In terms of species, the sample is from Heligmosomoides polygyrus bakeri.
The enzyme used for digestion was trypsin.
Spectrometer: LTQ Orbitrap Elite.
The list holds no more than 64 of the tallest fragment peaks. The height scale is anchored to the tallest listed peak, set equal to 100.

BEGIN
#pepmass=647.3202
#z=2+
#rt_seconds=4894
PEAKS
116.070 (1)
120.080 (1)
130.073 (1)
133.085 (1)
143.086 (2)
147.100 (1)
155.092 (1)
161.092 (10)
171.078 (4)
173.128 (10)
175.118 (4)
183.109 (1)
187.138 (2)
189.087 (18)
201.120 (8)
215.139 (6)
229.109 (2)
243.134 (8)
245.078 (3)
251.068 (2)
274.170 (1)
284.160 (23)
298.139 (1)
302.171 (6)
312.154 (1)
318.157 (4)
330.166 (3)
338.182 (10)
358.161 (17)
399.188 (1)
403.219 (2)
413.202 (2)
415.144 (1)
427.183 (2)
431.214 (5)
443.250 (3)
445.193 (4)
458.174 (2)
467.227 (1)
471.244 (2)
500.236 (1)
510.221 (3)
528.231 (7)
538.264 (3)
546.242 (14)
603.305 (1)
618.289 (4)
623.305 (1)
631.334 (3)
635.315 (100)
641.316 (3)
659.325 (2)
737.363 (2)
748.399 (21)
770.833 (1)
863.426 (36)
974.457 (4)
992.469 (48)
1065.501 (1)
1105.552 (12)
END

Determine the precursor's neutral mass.
1292.626 Da, where the mass equals 2 times (m/z − 1.00728).

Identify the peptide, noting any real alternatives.
* TSIEDIPAEYR - confident, 99%

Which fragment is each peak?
{"y5": 635.315, "y8": 992.469, "y7": 863.426, "b3-H2O": 284.160, "y6": 748.399, "b2": 189.087, "IED internal": 358.161, "b5": 546.242, "y9": 1105.552, "y2": 338.182, "a2": 161.092, "IE internal": 243.134, "b5-H2O": 528.231, "b3": 302.171, "IE-CO internal": 215.139, "b4": 431.214, "y8-H2O": 974.457, "SIED internal": 445.193, "y1": 175.118, "b2-H2O": 171.078, "y5-NH3": 618.289, "y5(2+)": 318.157, "y4": 538.264, "SIE internal": 330.166, "a6": 631.334, "b6-H2O": 641.316, "ED internal": 245.078, "b4-H2O": 413.202, "b6": 659.325, "a4": 403.219, "IEDI internal": 471.244, "y3": 467.227, "PAE internal": 298.139, "SIE-H2O internal": 312.154}

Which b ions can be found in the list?
b2, b3, b4, b5 and b6.

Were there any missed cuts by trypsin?
None.

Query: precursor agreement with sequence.
Error in ppm: +0.8 (calculated m/z 647.3197).